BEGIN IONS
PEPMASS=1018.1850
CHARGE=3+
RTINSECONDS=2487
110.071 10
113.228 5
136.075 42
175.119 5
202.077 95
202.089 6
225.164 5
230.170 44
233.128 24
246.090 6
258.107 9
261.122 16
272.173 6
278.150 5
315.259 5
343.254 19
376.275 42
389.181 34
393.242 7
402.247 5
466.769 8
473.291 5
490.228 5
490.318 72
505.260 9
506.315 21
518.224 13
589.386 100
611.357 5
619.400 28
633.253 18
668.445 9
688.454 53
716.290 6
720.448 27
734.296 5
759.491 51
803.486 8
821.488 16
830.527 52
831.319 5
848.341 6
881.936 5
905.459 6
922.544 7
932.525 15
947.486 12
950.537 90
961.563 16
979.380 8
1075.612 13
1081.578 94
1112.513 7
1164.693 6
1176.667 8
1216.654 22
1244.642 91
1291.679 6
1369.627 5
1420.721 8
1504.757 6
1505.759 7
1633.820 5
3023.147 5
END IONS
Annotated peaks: 376.28 is y1; 490.32 is y2; 589.39 is y3; 688.45 is y4; 759.49 is y5; 830.53 is y6; 961.56 is y7; 1075.61 is y8; 1176.67 is y9; 1291.68 is y10; 1420.72 is y11; 343.25 is b1; 506.32 is b2; 619.40 is b3; 720.45 is b4; 821.49 is b5; 950.54 is b6; 1081.58 is b7; 1244.64 is b8; 1504.76 is b10; 473.29 is y2-NH3; 803.49 is b5-H2O; 932.53 is b6-H2O; 315.26 is a1; 922.54 is a6; 1216.65 is a8; 233.13 is internal-YP-CO; 246.09 is internal-NM; 258.11 is internal-QE; 261.12 is internal-YP; 389.18 is internal-PYQ; 518.22 is internal-PYQE; 633.25 is internal-PYQED; 734.30 is internal-PYQEDT; 136.08 is imm Y; 230.17 is whole tag; 1505.76 is b10 isotope
ID: (+229.16)-LYITTEMYPYQEDTNMAAVVNK(+229.16)
Conf.: 99%
Chemical formula: C131[13C]8H216N28[15N]2O42S2; Monoisotopic mass: 3051.5339 Da; Backbone bonds with an ion: 20 of 21; Neutral mass: 3051.533 Da; Order not shown by the fragments: P9-Y10

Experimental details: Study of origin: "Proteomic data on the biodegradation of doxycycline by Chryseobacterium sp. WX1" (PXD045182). The biological material was derived from Chryseobacterium sp. P567. Experimental condition: strain: WX1; material: cells; time: 24 h; medium: doxycycline degradation medium. Digestion: trypsin. Data were collected with HCD fragmentation on Orbitrap Exploris 480.